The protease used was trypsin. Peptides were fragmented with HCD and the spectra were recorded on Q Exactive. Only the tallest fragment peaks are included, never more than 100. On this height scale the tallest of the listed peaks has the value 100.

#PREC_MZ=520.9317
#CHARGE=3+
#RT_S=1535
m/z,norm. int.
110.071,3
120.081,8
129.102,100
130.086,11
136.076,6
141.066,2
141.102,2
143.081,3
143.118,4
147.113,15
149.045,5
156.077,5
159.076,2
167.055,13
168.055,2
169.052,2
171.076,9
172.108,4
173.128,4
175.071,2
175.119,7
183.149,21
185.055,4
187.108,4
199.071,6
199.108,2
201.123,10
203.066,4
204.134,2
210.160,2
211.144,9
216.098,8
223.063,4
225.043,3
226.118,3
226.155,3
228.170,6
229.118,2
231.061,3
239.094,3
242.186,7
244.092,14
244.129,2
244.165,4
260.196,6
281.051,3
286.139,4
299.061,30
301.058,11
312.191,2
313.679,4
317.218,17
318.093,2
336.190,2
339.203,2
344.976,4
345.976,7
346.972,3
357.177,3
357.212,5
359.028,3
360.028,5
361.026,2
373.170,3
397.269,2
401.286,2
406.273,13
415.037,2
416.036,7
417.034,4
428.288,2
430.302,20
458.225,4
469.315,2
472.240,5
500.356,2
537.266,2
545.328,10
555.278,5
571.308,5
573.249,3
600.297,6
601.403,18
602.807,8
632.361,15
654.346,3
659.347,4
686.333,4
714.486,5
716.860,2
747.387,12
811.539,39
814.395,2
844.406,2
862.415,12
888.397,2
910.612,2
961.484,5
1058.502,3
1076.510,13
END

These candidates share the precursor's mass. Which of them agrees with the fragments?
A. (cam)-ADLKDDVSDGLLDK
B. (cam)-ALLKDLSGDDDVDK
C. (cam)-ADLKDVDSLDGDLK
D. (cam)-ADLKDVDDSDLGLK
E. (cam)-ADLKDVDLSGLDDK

Candidate D, (cam)-ADLKDVDDSDLGLK.

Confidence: 90%
Interpreted peaks: 129.102 is y1-H2O | 430.302 is y4 | 317.218 is y3 | 632.361 is y6 | 147.113 is y1 | 244.092 is b2 | 1076.510 is y10 | 747.387 is y7 | 862.415 is y8 | 130.086 is y1-NH3 | 545.328 is y5 | 216.098 is a2 | 602.807 is y11++ | 242.186 is y2-H2O | 260.196 is y2 | 600.297 is b5 | 961.484 is y9 | 357.212 is int(DLK) | 472.240 is y9-H2O++ | 659.347 is y12++ | 286.139 is int(DLG) | 458.225 is int(KDVD) | 357.177 is b3 | 373.170 is int(SDLG) | 1058.502 is y10-H2O | 716.860 is y13++ | 318.093 is int(DDS) | 844.406 is y8-H2O | 814.395 is b7